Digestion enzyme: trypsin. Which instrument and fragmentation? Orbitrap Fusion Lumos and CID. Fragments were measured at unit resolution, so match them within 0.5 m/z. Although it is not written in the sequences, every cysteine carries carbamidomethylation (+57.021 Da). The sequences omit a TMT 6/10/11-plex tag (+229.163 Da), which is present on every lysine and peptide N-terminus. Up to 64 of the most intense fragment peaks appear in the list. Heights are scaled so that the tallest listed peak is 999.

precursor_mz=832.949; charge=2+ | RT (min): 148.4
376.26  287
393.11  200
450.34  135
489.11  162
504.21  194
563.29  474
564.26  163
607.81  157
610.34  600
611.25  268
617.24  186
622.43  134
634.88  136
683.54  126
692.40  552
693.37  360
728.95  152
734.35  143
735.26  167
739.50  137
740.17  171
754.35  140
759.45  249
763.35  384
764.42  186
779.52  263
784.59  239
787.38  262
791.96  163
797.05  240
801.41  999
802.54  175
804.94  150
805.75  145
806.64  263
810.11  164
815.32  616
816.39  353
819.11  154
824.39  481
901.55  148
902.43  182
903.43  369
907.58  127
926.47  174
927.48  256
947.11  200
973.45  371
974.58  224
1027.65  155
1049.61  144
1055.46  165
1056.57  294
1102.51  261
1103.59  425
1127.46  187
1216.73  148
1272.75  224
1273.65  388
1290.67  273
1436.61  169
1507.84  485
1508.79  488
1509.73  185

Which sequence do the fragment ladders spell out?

With m/z 832.949 and charge 2+, the precursor has a neutral mass of 1663.883 Da.

y ions: C-terminus first, starting mass water plus a proton (19.018):
y1 376.26: +357.24 = K(+229.16)
y3 610.34: +234.08 = a gap that fits A + Y, or F + S, or H + P, or M(+15.99) + S (order open)
y4 739.50: +129.16 = E
y5 902.43: +162.93 = Y
y6 973.45: +71.02 = A
y7 1102.51: +129.06 = E
y9 1272.75: +170.24 = a gap that fits A + V, or G + L/I (order open)
MH+ - last y ion: 392.14 = Y with the terminal +229.16

The b ladder begins at 1.007 (a proton) and is read from the N-terminus:
b1 393.11: +392.10 = Y with the terminal +229.16
b2 450.34: +57.23 = G
b3 563.29: +112.95 = L/I
b4 692.40: +129.11 = E
b5 763.35: +70.95 = A
b6 926.47: +163.12 = Y
b7 1055.46: +128.99 = E
Taking water and the last b ion from MH+ leaves 591.42 = residues left unassigned

Combined: YGLEAYE[gap 234.08]K. These steps give only the mass of each gap. Read L as L or I.

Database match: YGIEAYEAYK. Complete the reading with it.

- AY: calculated 234.100, observed 234.08
Calculated mass 1663.886 Da; observed 1663.883 Da.

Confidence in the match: firm
Fragment ions: {"376.26": "y1", "393.11": "b1", "450.34": "b2", "563.29": "b3", "564.26": "b3+i", "610.34": "y3", "611.25": "y3+i", "692.40": "b4", "739.50": "y4", "763.35": "b5", "764.42": "b5+i", "824.39": "precursor-H2O^2", "902.43": "y5", "926.47": "b6", "973.45": "y6", "974.58": "y6+i", "1055.46": "b7", "1102.51": "y7", "1272.75": "y9"}